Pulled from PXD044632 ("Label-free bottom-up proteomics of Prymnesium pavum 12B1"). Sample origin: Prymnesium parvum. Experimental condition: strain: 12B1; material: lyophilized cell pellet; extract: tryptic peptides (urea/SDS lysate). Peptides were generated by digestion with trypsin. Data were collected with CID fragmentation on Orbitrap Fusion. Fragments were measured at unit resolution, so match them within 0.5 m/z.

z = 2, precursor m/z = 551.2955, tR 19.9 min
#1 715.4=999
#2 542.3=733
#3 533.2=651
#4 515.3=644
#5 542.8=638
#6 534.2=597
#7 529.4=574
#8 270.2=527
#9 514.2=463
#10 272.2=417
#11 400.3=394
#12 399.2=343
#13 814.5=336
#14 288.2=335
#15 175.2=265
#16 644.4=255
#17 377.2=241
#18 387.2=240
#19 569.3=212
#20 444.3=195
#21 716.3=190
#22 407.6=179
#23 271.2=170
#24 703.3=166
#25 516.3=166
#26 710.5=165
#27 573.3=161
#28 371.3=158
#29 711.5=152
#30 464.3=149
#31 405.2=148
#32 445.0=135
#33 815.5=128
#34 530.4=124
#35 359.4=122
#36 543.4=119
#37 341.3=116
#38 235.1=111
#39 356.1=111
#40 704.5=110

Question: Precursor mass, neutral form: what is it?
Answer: M = (m/z − 1.00728) × 2 = 1100.576 Da.

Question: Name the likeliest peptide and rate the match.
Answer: SSLVADEKPR, 99%

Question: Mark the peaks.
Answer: 175.2 y(1) or b(2), 270.2 b(3)-H2O, 272.2 y(2), 288.2 b(3), 387.2 b(4), 400.3 y(3), 464.3 y(8)²⁺ or b(9)²⁺, 529.4 y(4), 530.4 y(4) 13C, 542.3 p-H2O²⁺, 573.3 b(6), 644.4 y(5), 715.4 y(6), 716.3 y(6) 13C, 814.5 y(7), 815.5 y(7) 13C

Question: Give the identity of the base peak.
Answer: What appears at m/z 715.4 is y(6), namely the last 6 residues (ADEKPR), charge 1+.